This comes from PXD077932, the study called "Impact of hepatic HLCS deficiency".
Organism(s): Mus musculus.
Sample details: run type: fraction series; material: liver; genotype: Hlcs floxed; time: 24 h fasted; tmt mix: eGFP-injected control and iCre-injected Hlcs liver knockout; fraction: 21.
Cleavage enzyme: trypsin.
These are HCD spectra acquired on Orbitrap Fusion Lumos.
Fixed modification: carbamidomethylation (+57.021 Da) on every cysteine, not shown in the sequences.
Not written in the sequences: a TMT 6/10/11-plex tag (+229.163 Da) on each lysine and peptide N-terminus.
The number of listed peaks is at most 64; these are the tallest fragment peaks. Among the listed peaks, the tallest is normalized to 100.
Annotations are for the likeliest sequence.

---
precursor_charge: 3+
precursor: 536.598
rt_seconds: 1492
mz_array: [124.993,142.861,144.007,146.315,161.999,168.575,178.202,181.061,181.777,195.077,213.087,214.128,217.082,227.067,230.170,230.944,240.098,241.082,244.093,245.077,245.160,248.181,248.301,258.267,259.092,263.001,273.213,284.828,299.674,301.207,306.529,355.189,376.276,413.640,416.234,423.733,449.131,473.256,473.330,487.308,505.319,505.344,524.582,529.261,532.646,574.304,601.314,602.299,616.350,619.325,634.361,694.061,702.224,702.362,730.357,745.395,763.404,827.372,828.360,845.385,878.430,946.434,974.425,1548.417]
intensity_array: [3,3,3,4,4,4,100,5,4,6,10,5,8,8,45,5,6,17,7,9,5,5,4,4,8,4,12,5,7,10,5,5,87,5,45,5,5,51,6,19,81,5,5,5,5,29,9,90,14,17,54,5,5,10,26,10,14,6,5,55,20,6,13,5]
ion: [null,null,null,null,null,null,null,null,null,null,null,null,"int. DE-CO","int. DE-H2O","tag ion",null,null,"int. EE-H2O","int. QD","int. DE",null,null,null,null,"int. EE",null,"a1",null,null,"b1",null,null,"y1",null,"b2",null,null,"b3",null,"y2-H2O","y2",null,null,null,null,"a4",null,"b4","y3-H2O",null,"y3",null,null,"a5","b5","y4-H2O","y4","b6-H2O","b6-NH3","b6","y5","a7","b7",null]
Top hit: ADGEQDEEEK, confident
Monoisotopic mass: 1606.7728 Da
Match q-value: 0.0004
Taxon: Mus musculus
Precursor neutral mass: 1606.772 Da